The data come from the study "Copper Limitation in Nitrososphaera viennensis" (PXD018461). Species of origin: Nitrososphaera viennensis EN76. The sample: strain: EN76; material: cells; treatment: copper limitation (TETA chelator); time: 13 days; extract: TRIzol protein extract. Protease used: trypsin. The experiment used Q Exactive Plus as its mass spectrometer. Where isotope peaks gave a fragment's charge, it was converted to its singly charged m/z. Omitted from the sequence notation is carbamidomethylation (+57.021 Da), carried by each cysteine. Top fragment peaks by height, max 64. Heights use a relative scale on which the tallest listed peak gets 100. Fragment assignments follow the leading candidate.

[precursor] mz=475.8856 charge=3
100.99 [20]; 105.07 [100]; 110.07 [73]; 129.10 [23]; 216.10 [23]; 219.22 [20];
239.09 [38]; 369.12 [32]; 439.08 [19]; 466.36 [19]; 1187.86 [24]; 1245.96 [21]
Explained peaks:
| m/z | ion |
|---|---|
| 216.10 | b2 |
| 129.10 | y1-18 |
| 110.07 | imm(H) |
Peptide call: SQDEEHIGHVM[+15.9949]K
Probability: 60%